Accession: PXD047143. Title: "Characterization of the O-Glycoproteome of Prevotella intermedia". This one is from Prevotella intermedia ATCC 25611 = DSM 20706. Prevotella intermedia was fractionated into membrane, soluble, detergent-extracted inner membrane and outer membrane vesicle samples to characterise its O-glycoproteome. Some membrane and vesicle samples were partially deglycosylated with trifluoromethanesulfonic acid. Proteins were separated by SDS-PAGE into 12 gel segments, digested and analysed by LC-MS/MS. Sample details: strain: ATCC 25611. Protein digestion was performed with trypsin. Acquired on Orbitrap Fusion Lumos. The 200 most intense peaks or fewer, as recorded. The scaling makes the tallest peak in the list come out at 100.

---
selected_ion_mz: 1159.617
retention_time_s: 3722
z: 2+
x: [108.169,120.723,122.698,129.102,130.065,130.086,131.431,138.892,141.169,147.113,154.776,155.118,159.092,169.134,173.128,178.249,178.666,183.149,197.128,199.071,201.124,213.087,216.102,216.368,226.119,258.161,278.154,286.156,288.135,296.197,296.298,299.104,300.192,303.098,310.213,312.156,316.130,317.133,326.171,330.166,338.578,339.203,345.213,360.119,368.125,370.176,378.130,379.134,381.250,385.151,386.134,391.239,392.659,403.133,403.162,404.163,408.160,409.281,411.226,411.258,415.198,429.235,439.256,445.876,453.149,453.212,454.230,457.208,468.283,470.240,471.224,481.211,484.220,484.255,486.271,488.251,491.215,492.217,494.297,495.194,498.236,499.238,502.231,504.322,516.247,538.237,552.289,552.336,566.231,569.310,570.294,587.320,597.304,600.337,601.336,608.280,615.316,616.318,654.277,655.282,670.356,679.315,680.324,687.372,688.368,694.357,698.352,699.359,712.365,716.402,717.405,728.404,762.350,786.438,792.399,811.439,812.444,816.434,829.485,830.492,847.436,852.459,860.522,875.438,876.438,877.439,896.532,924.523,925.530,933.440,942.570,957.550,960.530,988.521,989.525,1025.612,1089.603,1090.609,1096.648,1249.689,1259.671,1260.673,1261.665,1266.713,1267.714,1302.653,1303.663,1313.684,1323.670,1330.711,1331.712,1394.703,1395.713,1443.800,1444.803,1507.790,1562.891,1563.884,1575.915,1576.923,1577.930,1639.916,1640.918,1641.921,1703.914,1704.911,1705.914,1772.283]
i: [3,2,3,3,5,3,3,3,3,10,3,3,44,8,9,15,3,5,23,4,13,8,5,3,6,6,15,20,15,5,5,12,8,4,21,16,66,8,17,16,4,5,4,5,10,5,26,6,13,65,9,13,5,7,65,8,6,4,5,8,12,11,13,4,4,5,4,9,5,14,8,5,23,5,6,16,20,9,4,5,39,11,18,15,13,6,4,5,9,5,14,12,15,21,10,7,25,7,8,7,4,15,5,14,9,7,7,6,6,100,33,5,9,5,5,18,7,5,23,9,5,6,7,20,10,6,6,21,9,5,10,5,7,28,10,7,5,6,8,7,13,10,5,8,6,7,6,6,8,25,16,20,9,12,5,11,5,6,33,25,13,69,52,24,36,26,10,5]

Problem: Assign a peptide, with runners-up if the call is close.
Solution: WESIVPVIASM(ox)M(ox)LLPDIIMK (confidence 99%)

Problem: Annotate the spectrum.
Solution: 147.113 y1+ | 278.154 y2+ | 391.239 y3+ | 504.322 y4+ | 716.402 y6+ | 829.485 y7+ | 942.570 y8+ | 1089.603 y9+ | 1323.670 y11+ | 1394.703 y12+ | 1507.790 y13+ | 1703.914 y15+ | 852.459 y15++ | 316.130 b2+ | 403.162 b3+ | 516.247 b4+ | 615.316 b5+ | 712.365 b6+ | 811.439 b7+ | 924.523 b8+ | 129.102 y1-H2O+ | 130.086 y1-NH3+ | 1025.612 y9-CH4SO+ | 1259.671 y11-CH4SO+ | 1330.711 y12-CH4SO+ | 1443.800 y13-CH4SO+ | 1639.916 y15-CH4SO+ | 385.151 b3-H2O+ | 498.236 b4-H2O+ | 597.304 b5-H2O+ | 694.357 b6-H2O+ | 288.135 a2+ | 488.251 a4+ | 587.320 a5+ | 169.134 internal VP-CO | 173.128 internal SI-CO | 197.128 internal VP | 201.124 internal SI | 213.087 internal PD | 296.197 internal VPV | 300.192 internal SIV | 310.213 internal IVP | 312.156 internal ESI-H2O | 326.171 internal LPD | 330.166 internal ESI | 381.250 internal PVIA | 408.160 internal M(ox)M(ox)L | 409.281 internal IVPV | 429.235 internal ESIV | 439.256 internal LLPD | 453.149 internal ASM(ox)M(ox) | 468.283 internal PVIAS | 495.194 internal SM(ox)M(ox)L | 570.294 internal PDIIM | 159.092 Imm-W | 317.133 b2+ iso1 | 404.163 b3+ iso1 | 499.238 b4-H2O+ iso1 | 616.318 b5+ iso1 | 717.405 y6+ iso1 | 812.444 b7+ iso1 | 830.492 y7+ iso1 | 925.530 b8+ iso1 | 1090.609 y9+ iso1 | 1260.673 y11-CH4SO+ iso1 | 1261.665 y11-CH4SO+ iso2 | 1331.712 y12-CH4SO+ iso1 | 1395.713 y12+ iso1 | 1444.803 y13-CH4SO+ iso1 | 1640.918 y15-CH4SO+ iso1 | 1641.921 y15-CH4SO+ iso2 | 1704.911 y15+ iso1 | 1705.914 y15+ iso2